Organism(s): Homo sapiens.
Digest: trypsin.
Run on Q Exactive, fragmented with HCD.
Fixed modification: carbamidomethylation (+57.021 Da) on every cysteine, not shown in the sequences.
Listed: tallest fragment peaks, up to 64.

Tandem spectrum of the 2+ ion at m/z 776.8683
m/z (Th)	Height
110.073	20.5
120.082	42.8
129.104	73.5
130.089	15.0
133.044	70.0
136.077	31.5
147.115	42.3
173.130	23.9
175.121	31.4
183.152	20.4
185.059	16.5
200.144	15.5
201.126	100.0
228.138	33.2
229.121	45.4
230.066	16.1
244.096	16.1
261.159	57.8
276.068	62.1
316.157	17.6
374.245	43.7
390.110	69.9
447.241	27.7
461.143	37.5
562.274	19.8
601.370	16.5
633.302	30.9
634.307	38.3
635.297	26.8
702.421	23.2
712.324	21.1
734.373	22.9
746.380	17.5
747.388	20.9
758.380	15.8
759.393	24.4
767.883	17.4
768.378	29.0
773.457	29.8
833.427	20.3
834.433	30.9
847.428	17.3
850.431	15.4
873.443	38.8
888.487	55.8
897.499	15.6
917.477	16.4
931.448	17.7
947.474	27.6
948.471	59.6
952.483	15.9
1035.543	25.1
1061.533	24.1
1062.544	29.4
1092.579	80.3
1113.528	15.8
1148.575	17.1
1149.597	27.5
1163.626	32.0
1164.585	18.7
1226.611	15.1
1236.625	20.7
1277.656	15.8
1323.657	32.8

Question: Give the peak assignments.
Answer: 147.115 -> y1+ +K; 261.159 -> y2+ +N; 374.245 -> y3+ +L; 601.370 -> y5+ +NI; 702.421 -> y6+ +T; 773.457 -> y7+ +A; 888.487 -> y8+ +D; 1035.543 -> y9+ +F; 1092.579 -> y10+ +G; 1163.626 -> y11+ +A; 1277.656 -> y12+ +N; 276.068 -> b2+ +CD; 390.110 -> b3+ +N; 461.143 -> b4+ +A; 129.104 -> y1-H2O+; 130.089 -> y1-NH3+; 133.044 -> a1+; 120.082 -> Imm-F

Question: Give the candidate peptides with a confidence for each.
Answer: CDNAGFDATNILNK 0.99

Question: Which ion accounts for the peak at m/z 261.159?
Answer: The identity of the m/z 261.159 peak is y2+: the last 2 residues (NK), charge 1+.

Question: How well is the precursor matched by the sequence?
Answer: The error is +15.0 ppm relative to the theoretical m/z of 776.8567.

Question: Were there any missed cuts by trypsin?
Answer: Count: 0.